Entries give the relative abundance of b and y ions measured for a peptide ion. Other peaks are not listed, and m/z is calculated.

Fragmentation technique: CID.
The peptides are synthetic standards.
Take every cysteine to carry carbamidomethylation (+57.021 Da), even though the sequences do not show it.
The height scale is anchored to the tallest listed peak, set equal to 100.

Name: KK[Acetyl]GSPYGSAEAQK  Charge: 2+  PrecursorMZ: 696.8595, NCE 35
275.17 4 y2
299.21 15 b2
346.21 19 y3
356.23 3 b3
380.70 2 b7^2
443.26 16 b4
459.74 2 b9^2
475.25 10 y4
475.73 3 y9^2
519.25 3 y10^2
524.26 6 b10^2
540.31 3 b5
546.29 11 y5
547.76 2 y11^2
559.78 7 b11^2
623.81 19 b12^2
633.32 64 y6
690.34 23 y7
703.38 4 b6
760.40 6 b7
847.43 9 b8
853.41 7 y8
918.47 11 b9
950.46 100 y9
1037.49 18 y10
1047.51 36 b10
1094.51 86 y11
1118.55 28 b11
1246.61 28 b12
1264.62 46 y12

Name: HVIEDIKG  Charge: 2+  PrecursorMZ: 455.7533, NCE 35
204.13 11 y2
237.13 26 b2
317.22 80 y3
350.22 4 b3
432.25 3 y4
479.26 2 b4
561.29 3 y5
594.29 100 b5
674.37 32 y6
707.37 38 b6
773.44 7 y7

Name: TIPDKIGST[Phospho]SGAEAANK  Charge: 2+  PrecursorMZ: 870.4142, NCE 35
332.19 2 y3
403.23 5 y4
532.27 2 y5
657.31 7 y13^2
660.33 4 y7
668.40 9 b6
669.30 1 b13^2
714.82 40 y14^2
725.42 3 b7
747.36 11 y8
763.35 100 y15^2
797.36 1 b16^2
812.45 60 b8
928.38 1 y9
993.47 2 b9
1015.41 1 y10
1072.43 12 y11
1080.50 1 b10
1185.51 6 y12
1208.56 1 b12
1313.61 1 y13
1337.60 2 b13
1428.64 1 y14
1479.67 2 b15
1525.69 3 y15

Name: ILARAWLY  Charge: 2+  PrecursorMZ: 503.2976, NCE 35
182.08 29 y1
227.18 11 b2
295.17 15 y2
356.22 7 b6^2
390.21 2 y6^2
412.76 34 b7^2
446.76 8 y7^2
454.31 4 b4
481.24 5 y3
525.35 6 b5
552.28 1 y4
708.38 2 y5
711.43 41 b6
779.42 39 y6
824.51 100 b7
892.50 5 y7

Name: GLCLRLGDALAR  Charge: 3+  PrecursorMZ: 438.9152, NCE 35
171.11 6 b2
246.16 2 y2
300.67 2 b5^2
331.14 8 b3
357.21 3 b6^2
358.21 2 y7^2
359.24 3 y3
385.72 4 b7^2
430.28 6 y4
478.75 4 b9^2
492.80 20 y9^2
535.29 2 b10^2
545.30 3 y5
572.82 100 y10^2
600.33 2 b5
602.33 2 y6
629.36 3 y11^2
715.41 2 y7

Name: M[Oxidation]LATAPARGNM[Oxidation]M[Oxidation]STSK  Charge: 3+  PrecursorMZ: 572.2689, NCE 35
261.13 12 b2
332.16 10 b3
415.67 2 y7^2
433.21 2 b4
504.25 1 b5
606.28 20 y11^2
641.80 17 y12^2
692.32 75 y13^2
727.84 100 y14^2
784.38 6 y15^2

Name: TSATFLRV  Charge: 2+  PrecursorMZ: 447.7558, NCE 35
189.09 31 b2
260.12 6 b3
267.67 1 y4^2
274.19 18 y2
318.20 4 y5^2
353.72 8 y6^2
361.17 27 b4
387.27 39 y3
389.22 86 b7^2
397.23 3 y7^2
508.24 12 b5
534.34 48 y4
621.32 8 b6
635.39 56 y5
706.42 100 y6
777.43 13 b7
793.46 5 y7

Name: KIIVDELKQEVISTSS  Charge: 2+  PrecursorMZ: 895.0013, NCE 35
355.27 3 b3
381.16 5 y4
454.34 7 b4
470.30 3 b8^2
494.25 8 y5
534.33 3 b9^2
546.30 3 y10^2
569.37 5 b5
593.31 4 y6
598.85 4 b10^2
610.82 5 y11^2
648.38 7 b11^2
698.41 7 b6
704.92 18 b12^2
722.36 7 y7
748.44 16 b13^2
774.41 10 y14^2
798.96 19 b14^2
811.49 18 b7
830.95 12 y15^2
842.48 100 b15^2
850.42 8 y8
939.59 5 b8
978.51 5 y9
1067.65 3 b9
1091.59 3 y10
1196.69 5 b10
1220.64 4 y11
1295.76 16 b11
1335.66 3 y12
1408.84 14 b12
1434.73 4 y13
1495.87 1 b13
1547.82 3 y14

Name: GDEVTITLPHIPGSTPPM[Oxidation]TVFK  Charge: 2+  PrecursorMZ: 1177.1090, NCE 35
615.30 2 b6
645.84 1 y12^2
716.35 3 b7
762.90 3 y14^2
819.44 1 y15^2
829.43 6 b8
835.44 23 y7
869.96 2 y16^2
926.48 3 b9
936.49 5 y8
977.03 6 y18^2
1023.52 2 y9
1026.56 5 y19^2
1030.52 2 b20^2
1063.54 16 b10
1080.54 2 y10
1104.06 2 b21^2
1148.60 16 y21^2
1177.59 2 y11
1290.68 8 y12
1417.73 3 b14
1427.74 5 y13
1518.78 12 b15
1524.79 100 y14
1637.87 8 y15
1738.92 9 y16

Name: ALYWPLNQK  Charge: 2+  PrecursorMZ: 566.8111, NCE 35
185.13 5 b2
275.17 3 y2
348.19 20 b3
389.21 7 y3
393.22 2 y6^2
474.75 72 y7^2
502.30 3 y4
531.29 4 y8^2
534.27 31 b4
599.35 100 y5
631.32 2 b5
744.41 5 b6
785.43 50 y6
858.45 2 b7
948.49 24 y7
986.51 2 b8